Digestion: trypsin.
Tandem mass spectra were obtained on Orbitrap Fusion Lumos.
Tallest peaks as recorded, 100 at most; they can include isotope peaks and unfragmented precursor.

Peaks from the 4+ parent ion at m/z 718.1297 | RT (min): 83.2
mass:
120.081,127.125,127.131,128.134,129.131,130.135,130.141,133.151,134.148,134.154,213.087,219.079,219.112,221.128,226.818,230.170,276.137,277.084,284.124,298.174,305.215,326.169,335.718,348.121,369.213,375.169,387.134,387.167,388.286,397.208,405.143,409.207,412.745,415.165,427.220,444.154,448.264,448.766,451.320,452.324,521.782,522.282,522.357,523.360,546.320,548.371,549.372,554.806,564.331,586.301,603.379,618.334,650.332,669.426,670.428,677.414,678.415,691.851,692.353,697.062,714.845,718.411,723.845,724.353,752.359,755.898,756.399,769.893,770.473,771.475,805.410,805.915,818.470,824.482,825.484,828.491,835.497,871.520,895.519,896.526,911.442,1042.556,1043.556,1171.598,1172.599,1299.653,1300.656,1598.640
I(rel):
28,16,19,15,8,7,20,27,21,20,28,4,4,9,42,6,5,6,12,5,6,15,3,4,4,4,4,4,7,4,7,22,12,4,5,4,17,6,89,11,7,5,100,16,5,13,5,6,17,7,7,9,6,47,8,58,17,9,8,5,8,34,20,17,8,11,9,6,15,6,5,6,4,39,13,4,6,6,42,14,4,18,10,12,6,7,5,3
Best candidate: [TMTpro]-TGTLFAM[Oxidation]EQM[Oxidation]GVAPDLTTFAK[TMTpro] (prob. 99%)
Formula: C115[13C]14H207N25[15N]4O39S2
Calculated mass: 2868.4898 Da
Bond coverage: 12 of 20
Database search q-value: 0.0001
Neutral mass: 2868.490 Da
Order not fixed by the main ion series: T1-T3, M10-L16
Peak labels: 522.357: y2+, 451.320: y1+, 677.414: b4+, 669.426: y3+, 895.519: b6+, 824.482: b5+, 120.081: Imm-F, 213.087: internal PD, 133.151: tag reporter, 134.148: tag reporter, 130.141: tag reporter, 134.154: tag reporter, 127.131: tag reporter, 1042.556: b7+, 564.331: b3+, 678.415: b4+ isotope, 523.360: y2+ isotope, 127.125: tag reporter, 770.473: y4+, 326.169: internal PDL, 128.134: tag reporter, 896.526: b6+ isotope, 825.484: b5+ isotope, 1171.598: b8+, 284.124: internal APD, 452.324: y1+ isotope, 1043.556: b7+ isotope, 670.428: y3+ isotope, 129.131: tag reporter, 1299.653: b9+, 405.143: internal M[Oxidation]EQ, 130.135: tag reporter, 305.215: intact tag, 277.084: internal M[Oxidation]E, 871.520: y5+, 771.475: y4+ isotope, 1172.599: b8+ isotope, 1300.656: b9+ isotope, 546.320: b3-H2O+, 427.220: internal PDLT, 348.121: internal AM[Oxidation]E, 387.134: internal M[Oxidation]EQ-H2O, 219.079: internal AM[Oxidation], 219.112: internal FA, 375.169: internal M[Oxidation]GVA, 397.208: internal APDL